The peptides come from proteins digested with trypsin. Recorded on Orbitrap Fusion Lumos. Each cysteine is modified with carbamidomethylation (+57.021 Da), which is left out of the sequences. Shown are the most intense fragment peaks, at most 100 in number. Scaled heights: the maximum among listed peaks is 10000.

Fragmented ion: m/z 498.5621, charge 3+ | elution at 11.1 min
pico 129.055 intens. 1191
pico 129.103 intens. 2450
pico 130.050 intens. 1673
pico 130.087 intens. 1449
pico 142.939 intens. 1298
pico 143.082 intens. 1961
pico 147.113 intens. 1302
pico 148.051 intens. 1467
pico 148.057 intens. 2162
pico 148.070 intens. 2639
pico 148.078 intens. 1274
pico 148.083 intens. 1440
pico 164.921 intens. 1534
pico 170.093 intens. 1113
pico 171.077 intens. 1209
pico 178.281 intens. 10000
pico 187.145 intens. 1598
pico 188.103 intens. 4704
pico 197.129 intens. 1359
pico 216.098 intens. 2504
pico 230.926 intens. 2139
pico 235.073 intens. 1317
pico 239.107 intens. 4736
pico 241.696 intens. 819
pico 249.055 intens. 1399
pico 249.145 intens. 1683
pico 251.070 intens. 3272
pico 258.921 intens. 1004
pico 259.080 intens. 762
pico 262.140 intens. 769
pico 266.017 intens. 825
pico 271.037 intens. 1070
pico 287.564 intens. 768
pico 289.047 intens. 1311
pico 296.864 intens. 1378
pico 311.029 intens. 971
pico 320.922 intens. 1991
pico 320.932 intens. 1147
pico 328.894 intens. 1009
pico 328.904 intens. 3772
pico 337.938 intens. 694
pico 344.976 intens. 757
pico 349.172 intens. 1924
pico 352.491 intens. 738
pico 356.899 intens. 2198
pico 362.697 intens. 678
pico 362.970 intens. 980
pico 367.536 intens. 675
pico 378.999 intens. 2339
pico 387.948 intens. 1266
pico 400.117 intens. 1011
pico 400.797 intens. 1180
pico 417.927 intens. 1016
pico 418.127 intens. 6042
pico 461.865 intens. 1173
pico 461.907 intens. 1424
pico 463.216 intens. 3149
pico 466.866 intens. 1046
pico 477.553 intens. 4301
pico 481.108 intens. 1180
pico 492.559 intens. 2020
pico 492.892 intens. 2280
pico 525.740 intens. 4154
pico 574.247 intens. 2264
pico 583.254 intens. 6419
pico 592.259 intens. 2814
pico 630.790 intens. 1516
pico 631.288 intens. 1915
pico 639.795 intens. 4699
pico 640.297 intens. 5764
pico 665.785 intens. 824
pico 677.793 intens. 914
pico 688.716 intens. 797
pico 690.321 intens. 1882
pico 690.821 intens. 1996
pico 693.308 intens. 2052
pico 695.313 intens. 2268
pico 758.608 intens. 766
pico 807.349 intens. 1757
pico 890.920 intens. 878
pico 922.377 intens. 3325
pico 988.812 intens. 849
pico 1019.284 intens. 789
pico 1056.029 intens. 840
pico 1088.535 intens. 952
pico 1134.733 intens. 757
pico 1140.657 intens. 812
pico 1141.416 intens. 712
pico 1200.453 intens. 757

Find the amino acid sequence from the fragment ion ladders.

For precursor m/z 498.5621 and charge 3+: neutral mass 1492.664 Da.

y fragments, read from the C-terminus, starting with one water and one proton (19.018):
y1 147.113: +128.095 = K
y2 262.140: +115.027 = D
y3 349.172: +87.032 = S
y4 463.216: +114.044 = N
y5 592.259: +129.043 = E
y6 693.308: +101.049 = T
y7 807.349: +114.041 = N
y8 922.377: +115.028 = D
Last y ion to MH+: 571.29 = an unresolved gap

Result: {571.29}DNTENSDK, incomplete where a mass is shown.

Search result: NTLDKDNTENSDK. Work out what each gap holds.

571.29 Da is NTLDK, whose residues add up to 571.297.
Total: 1492.664 Da calculated, 1492.664 Da from the precursor.

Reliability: 99%
Explained peaks:
- 147.113: y1
- 262.140: y2
- 349.172: y3
- 463.216: y4
- 592.259: y5
- 693.308: y6
- 807.349: y7
- 922.377: y8
- 525.740: y9^2+
- 583.254: y10^2+
- 639.795: y11^2+
- 690.321: y12^2+
- 216.098: b2
- 129.103: y1-H2O
- 130.087: y1-NH3
- 574.247: y5-H2O
- 630.790: y11-H2O^2+
- 631.288: y11-NH3^2+
- 188.103: a2
- 492.559: p-H2O^3+
- 492.892: p-NH3^3+
- 640.297: y11^2+ M+1
- 690.821: y12^2+ M+1